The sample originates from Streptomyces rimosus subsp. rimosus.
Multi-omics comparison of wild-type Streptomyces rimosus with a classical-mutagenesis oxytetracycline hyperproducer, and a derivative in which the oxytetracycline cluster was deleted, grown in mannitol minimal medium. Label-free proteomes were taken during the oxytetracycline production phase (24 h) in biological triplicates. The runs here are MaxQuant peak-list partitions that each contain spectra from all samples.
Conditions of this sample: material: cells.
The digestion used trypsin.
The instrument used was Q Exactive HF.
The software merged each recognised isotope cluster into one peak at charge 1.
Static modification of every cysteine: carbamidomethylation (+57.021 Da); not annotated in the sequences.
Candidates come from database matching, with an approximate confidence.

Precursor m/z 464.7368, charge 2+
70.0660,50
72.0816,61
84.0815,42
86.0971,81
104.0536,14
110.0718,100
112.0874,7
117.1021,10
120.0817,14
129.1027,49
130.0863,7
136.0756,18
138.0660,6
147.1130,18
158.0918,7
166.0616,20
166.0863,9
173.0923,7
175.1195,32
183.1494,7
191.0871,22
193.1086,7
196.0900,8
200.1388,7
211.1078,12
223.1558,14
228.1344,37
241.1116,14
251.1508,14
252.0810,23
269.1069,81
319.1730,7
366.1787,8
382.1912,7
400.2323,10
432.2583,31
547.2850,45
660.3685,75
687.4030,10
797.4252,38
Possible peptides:
1. MHIDLSGR, probability 0.99
Modified residues: none | Chemical formula: C38H65N13O12S | Bond coverage: 6 of 7 | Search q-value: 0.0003 | From protein: 3-oxoacyl-[acyl-carrier-protein] reductase FabG (fabG15, A0ABY3ZCI7) | Protein's organism: Streptomyces rimosus | Neutral mass: 927.459 Da | Order not fixed by the main ion series: S6-G7
Fragment matches:
110.0718 imm. H
86.0971 imm. L/I
269.1069 b2
660.3685 y6
547.2850 y5
797.4252 y7
175.1195 y1
432.2583 y4
241.1116 a2
223.1558 internal-HI-CO
251.1508 internal-HI
104.0536 imm. M
366.1787 internal-HID
112.0874 imm. R-NH3
382.1912 b3
158.0918 y1-NH3
319.1730 y3